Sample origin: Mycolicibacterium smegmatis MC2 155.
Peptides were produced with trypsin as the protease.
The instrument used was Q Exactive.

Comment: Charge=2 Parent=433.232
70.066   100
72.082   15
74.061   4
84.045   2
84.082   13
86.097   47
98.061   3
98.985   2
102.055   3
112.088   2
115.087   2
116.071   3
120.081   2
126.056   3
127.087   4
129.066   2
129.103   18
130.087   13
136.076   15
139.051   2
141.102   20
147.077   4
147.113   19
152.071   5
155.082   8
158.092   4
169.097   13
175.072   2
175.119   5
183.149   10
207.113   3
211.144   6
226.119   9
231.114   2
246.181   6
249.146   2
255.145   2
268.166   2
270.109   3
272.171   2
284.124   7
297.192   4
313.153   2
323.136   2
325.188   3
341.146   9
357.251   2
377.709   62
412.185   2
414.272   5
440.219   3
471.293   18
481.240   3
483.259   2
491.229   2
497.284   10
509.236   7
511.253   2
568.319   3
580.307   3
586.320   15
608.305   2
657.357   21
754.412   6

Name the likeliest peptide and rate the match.
(+42.01)-TGPAPQPR
P(correct): 98%
Other contenders: none in contention

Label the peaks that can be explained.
[(70.07, "imm(P)"), (74.06, "imm(T)"), (84.05, "imm(Q-17)"), (112.09, "imm(R-17)"), (116.07, "a1"), (158.09, "y1-17"), (175.12, "y1"), (226.12, "internal GPA"), (249.15, "y4^2"), (255.15, "y2-17"), (272.17, "y2"), (497.28, "y4"), (568.32, "y5")]

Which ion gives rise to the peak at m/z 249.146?
m/z: 249.146 | Ion: y4^2 | Description: the last 4 residues (PQPR), charge 2+

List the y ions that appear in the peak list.
y1, y2, y4 and y5.